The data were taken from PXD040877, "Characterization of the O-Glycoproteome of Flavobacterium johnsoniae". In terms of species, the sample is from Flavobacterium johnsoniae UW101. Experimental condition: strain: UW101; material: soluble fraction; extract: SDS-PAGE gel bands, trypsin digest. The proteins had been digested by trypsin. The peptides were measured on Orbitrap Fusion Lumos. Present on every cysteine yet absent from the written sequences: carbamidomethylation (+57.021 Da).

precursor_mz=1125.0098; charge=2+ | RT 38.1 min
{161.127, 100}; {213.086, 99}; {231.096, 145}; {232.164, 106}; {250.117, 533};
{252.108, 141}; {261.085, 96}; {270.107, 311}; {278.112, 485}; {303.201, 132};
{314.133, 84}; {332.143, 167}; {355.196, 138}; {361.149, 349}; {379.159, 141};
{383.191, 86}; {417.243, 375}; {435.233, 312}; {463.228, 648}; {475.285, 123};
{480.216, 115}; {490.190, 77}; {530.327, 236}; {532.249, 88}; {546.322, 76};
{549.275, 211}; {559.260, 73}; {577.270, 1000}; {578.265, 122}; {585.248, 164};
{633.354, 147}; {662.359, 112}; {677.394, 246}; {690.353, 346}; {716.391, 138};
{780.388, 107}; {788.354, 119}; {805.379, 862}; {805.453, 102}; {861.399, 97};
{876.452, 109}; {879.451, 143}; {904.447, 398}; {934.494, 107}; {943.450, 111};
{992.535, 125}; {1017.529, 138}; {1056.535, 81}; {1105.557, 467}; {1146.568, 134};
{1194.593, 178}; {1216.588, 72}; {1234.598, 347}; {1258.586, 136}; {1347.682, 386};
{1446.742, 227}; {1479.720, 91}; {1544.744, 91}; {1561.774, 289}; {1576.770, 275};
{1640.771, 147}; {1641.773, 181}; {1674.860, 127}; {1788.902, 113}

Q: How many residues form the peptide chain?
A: Residues: 20.

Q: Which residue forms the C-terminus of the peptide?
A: K (lysine).

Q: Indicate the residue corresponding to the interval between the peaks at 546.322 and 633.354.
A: Peak-to-peak difference 87.032; matches serine (S), residue mass 87.032.

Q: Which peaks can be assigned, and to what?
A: 475.285 y4, 546.322 y5 +A, 633.354 y6 +S, 780.388 y7 +M(ox), 943.450 y8 +Y, 1056.535 y9 +L, 1258.586 y11 +SD, 1640.771 y15, 278.112 b2 +NY, 379.159 b3 +T, 716.391 y7-CH4SO, 879.451 y8-CH4SO, 992.535 y9-CH4SO, 1194.593 y11-CH4SO, 1479.720 y14-CH4SO, 1576.770 y15-CH4SO, 261.085 b2-NH3, 361.149 b3-H2O, 490.190 b4-H2O, 250.117 a2, 1641.773 y15 iso1

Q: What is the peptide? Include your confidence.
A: NYTETPGDISDLYM(ox)SASQIK
How sure: very high